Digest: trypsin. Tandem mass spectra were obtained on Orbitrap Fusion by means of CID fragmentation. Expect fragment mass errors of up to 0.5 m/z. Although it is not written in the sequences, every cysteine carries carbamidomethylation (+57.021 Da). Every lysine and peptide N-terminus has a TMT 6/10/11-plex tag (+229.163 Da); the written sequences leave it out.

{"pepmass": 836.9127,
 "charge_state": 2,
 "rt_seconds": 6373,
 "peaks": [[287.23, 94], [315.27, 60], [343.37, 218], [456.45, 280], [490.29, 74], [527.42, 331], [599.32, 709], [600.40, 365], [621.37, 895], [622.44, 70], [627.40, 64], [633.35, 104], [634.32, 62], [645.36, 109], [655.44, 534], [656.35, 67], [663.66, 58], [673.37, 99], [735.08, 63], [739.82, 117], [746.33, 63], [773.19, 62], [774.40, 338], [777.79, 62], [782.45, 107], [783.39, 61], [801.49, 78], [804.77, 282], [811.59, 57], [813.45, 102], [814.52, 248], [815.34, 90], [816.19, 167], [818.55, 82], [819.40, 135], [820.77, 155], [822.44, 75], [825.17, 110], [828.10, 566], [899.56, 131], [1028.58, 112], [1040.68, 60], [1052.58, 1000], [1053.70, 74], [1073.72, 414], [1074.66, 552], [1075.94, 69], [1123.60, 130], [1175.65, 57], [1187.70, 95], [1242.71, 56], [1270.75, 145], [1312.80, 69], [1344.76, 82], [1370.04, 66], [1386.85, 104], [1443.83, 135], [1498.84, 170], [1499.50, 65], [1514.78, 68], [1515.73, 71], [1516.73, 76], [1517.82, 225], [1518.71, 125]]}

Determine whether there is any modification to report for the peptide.
Modifications to report: none.

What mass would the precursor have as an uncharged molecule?
The neutral mass is 1671.811 Da, from (m/z − 1.00728) × 2.

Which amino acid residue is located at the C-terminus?
Arginine, symbol R.

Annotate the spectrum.
621.37  y5+
899.56  y7+ +YD
1028.58  y8+ +E
1175.65  y9+ +F
1386.85  y11+ +PN
287.23  b1+ +G
645.36  b4+ +PNF
774.40  b5+ +E
1052.58  b7+ +YD
1123.60  b8+ +A
1270.75  b9+ +F
1498.84  b11+ +VE
627.40  b4-H2O+
746.33  a5+
1242.71  a9+
828.10  parent-H2O++
622.44  y5+ isotope
1053.70  b7+ isotope

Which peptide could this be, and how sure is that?
GPNFEYDAFVER
Match confidence: 99%